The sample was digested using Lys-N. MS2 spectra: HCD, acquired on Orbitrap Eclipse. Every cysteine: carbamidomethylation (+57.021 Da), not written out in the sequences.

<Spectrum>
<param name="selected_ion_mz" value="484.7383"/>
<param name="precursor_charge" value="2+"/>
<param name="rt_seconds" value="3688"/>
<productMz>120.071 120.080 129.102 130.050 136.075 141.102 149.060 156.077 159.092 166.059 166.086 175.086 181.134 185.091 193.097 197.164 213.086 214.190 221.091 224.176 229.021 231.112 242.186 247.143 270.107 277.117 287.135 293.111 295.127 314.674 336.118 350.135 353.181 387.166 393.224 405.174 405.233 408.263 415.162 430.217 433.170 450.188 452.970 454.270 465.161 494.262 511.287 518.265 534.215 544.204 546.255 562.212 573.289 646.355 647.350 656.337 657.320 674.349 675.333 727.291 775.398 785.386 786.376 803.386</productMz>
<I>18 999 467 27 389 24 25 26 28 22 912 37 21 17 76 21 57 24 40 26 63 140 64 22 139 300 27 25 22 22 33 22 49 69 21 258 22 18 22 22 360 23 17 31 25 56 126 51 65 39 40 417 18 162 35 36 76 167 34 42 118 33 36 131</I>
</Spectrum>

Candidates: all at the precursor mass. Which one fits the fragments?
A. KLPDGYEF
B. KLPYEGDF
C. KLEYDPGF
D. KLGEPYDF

Choice A (KLPDGYEF).

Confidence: confident, 99%
Fragment ions: 120.080 imm F, 136.075 imm Y, 166.086 y1, 185.091 int(PD-28), 193.097 int(GY-28), 213.086 int(PD), 214.190 a2, 221.091 int(GY), 224.176 b2-18, 242.186 b2, 247.143 b5-18(2+), 270.107 int(PDG), 277.117 y2-18, 293.111 int(YE), 295.127 y2, 336.118 int(DGY), 350.135 int(GYE), 433.170 int(PDGY), 454.270 b4, 465.161 int(DGYE), 494.262 b5-17, 511.287 b5, 562.212 int(PDGYE), 646.355 a6, 656.337 b6-18, 657.320 b6-17, 674.349 b6, 727.291 y6, 775.398 a7, 785.386 b7-18, 786.376 b7-17, 803.386 b7